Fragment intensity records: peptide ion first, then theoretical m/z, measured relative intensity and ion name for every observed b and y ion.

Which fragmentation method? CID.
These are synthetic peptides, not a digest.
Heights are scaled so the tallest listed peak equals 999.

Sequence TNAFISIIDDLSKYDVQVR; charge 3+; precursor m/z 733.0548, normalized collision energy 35
- (216.098,95) b2
- (251.161,5) y4(2+)
- (274.187,13) y2
- (287.135,212) b3
- (390.206,72) y6(2+)
- (402.246,40) y3
- (434.203,160) b4
- (454.253,36) y7(2+)
- (497.769,16) y8(2+)
- (501.314,125) y4
- (547.287,191) b5
- (554.311,70) y9(2+)
- (611.825,169) y10(2+)
- (616.341,173) y5
- (634.320,123) b6
- (669.338,134) y11(2+)
- (709.880,32) b13(2+)
- (725.880,74) y12(2+)
- (747.404,44) b7
- (779.405,117) y6
- (782.422,212) y13(2+)
- (791.412,30) b14(2+)
- (848.925,45) b15(2+)
- (860.488,30) b8
- (882.481,999) y15(2+)
- (907.500,40) y7
- (962.489,36) b17(2+)
- (975.515,23) b9
- (994.532,68) y8
- (1012.023,26) b18(2+)
- (1090.542,14) b10
- (1107.616,16) y9
- (1203.626,13) b11
- (1222.643,23) y10
- (1290.658,15) b12
- (1337.670,11) y11
- (1418.753,6) b13
- (1450.754,2) y12
- (1563.838,1) y13
- (1581.816,2) b14
- (1650.870,1) y14
- (1696.843,1) b15

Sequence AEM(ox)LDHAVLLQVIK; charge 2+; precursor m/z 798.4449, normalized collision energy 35
- (260.197,106) y2
- (348.122,102) b3
- (359.265,128) y3
- (392.668,4) b7(2+)
- (406.784,1) y7(2+)
- (442.203,16) b8(2+)
- (442.302,16) y8(2+)
- (461.206,32) b4
- (487.324,242) y4
- (498.745,40) b9(2+)
- (510.832,105) y9(2+)
- (555.287,158) b10(2+)
- (568.345,71) y10(2+)
- (576.233,119) b5
- (600.408,271) y5
- (619.316,282) b11(2+)
- (624.887,77) y11(2+)
- (668.850,166) b12(2+)
- (698.405,725) y12(2+)
- (713.292,711) b6
- (713.492,711) y6
- (725.392,34) b13(2+)
- (762.926,84) y13(2+)
- (784.329,272) b7
- (812.560,374) y7
- (883.398,999) b8
- (883.598,999) y8
- (996.482,492) b9
- (1020.656,652) y9
- (1109.566,390) b10
- (1135.683,360) y10
- (1237.625,263) b11
- (1248.767,159) y11
- (1336.693,345) b12
- (1395.803,10) y12
- (1449.777,198) b13
- (1524.845,1) y13

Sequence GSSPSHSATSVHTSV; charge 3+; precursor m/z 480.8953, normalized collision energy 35
- (145.061,29) b2
- (205.118,20) y2
- (222.116,1) y4(2+)
- (232.093,35) b3
- (277.122,4) b6(2+)
- (306.166,20) y3
- (315.166,46) y6(2+)
- (320.638,10) b7(2+)
- (329.146,10) b4
- (356.156,93) b8(2+)
- (365.690,115) y7(2+)
- (401.209,28) y8(2+)
- (406.680,113) b9(2+)
- (416.178,14) b5
- (443.225,40) y4
- (444.725,21) y9(2+)
- (450.196,40) b10(2+)
- (499.731,8) b11(2+)
- (513.254,11) y10(2+)
- (542.293,45) y5
- (553.237,8) b6
- (556.770,19) y11(2+)
- (568.260,43) b12(2+)
- (605.297,999) y12(2+)
- (618.784,66) b13(2+)
- (629.325,109) y6
- (648.813,795) y13(2+)
- (662.300,183) b14(2+)
- (692.329,9) y14(2+)
- (711.306,39) b8
- (730.373,93) y7
- (801.410,5) y8
- (812.353,13) b9
- (888.442,3) y9
- (1025.501,1) y10
- (1112.533,1) y11

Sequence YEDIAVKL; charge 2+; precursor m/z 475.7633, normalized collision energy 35
- (260.197,386) y2
- (272.197,1) y5(2+)
- (293.113,458) b2
- (329.710,1) y6(2+)
- (359.265,92) y3
- (394.232,3) y7(2+)
- (408.140,166) b3
- (410.216,81) b7(2+)
- (430.302,300) y4
- (521.224,85) b4
- (543.386,107) y5
- (592.261,92) b5
- (658.413,999) y6
- (691.330,453) b6
- (787.456,78) y7
- (819.425,118) b7